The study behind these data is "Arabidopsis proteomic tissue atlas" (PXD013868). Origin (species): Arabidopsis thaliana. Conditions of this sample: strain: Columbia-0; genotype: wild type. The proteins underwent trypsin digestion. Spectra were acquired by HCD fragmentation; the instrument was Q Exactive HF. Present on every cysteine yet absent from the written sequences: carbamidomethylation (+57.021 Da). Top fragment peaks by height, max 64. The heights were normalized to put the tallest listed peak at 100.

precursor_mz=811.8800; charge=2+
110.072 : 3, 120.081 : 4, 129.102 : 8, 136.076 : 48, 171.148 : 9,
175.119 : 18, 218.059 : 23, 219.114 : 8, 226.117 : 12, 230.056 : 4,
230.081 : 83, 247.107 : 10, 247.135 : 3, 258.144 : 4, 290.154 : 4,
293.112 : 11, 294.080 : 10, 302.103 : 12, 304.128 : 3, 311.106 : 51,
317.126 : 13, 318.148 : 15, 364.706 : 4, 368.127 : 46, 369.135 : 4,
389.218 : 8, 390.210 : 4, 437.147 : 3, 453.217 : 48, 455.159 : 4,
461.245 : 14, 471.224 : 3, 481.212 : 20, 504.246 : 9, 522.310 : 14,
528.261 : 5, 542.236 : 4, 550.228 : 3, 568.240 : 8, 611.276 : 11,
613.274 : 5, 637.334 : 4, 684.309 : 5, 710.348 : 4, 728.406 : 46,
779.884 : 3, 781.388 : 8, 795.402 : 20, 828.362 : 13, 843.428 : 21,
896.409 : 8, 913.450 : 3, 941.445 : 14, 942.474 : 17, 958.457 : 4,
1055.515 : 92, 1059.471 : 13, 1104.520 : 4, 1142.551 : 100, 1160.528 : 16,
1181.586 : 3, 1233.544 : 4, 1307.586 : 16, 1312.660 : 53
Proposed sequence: YM[Oxidation]GISPYGTDAYLR, 99%
Modified residues: oxidation on M2; Chemical formula: C73H107N17O23S; Theoretical neutral mass: 1621.7446 Da; Error: +0.5 ppm; Explained intensity: 58%; Bond coverage: 9 of 13; Neutral mass: 1621.745 Da; Order not shown by the fragments: Y1-M2, G8-T9, A11-L13
Fragment assignments: 175.12 (y1 +R); 522.31 (y4 +AYL); 637.33 (y5 +D); 795.40 (y7 +GT); 958.46 (y8 +Y); 1055.52 (y9 +P); 528.26 (y9 2+); 1142.55 (y10 +S); 1312.66 (y12 +GI); 311.11 (b2 +YM[Oxidation]); 368.13 (b3 +G); 481.21 (b4 +I); 568.24 (b5 +S); 828.36 (b7 +PY); 941.45 (y8-NH3); 471.22 (y8-NH3 2+); 247.11 (b2-CH4SO); 304.13 (b3-CH4SO); 504.25 (b5-CH4SO); 550.23 (b5-H2O); 453.22 (a4); 779.88 (precursor-CH4SO 2+); 258.14 (internal-GIS); 318.15 (internal-M[Oxidation]GI); 136.08 (imm. Y)
Probably co-isolated: HADAFAASGLYEEQVDPAVASQR, charge 3, m/z 811.39; its peaks: 390.21 (y3); 461.25 (y4); 542.24 (b5); 613.27 (b6); 684.31 (b7); 728.41 (y7); 843.43 (y8)